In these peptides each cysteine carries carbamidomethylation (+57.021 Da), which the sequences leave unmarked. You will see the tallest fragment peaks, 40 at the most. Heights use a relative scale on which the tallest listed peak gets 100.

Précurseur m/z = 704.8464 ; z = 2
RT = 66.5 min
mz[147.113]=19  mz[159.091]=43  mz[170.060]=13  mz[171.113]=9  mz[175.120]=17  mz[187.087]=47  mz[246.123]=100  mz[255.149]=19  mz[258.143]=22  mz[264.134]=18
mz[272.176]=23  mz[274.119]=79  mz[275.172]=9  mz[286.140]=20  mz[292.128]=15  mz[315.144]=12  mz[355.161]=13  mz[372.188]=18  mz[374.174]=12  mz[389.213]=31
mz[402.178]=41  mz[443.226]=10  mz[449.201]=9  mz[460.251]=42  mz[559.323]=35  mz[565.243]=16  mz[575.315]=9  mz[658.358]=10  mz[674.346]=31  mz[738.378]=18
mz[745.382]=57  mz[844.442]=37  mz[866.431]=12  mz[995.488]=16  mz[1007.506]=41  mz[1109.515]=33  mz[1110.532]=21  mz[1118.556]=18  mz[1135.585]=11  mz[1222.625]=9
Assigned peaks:
  147.11 y1
  275.17 y2
  389.21 y3
  460.25 y4
  559.32 y5
  674.35 y6
  745.38 y7
  844.44 y8
  1007.51 y9
  1135.59 y10
  274.12 b2
  402.18 b3
  565.24 b4
  258.14 y2-NH3
  372.19 y3-NH3
  443.23 y4-NH3
  1118.56 y10-NH3
  246.12 a2
  171.11 int VA
  264.13 int QY-CO
  286.14 int VAD
  292.13 int QY
  315.14 int WQ
  449.20 int YVAD
  159.09 immonium W
Candidates, best first:
* SWQYVADVANQK	0.99
Modified residues: none; Formula: C63H93N17O20; Monoisotopic mass: 1407.6783 Da; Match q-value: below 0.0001; Taxon: Cupriavidus metallidurans; Order not fixed by the main ion series: S1-W2

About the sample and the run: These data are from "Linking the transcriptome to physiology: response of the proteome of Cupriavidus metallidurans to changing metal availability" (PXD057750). organism=Cupriavidus metallidurans CH34. Recorded for this sample: medium: Tris-buffered mineral salt medium with sodium gluconate. Digested with trypsin. Tandem mass spectra were obtained on Orbitrap Exploris 480 by means of HCD fragmentation.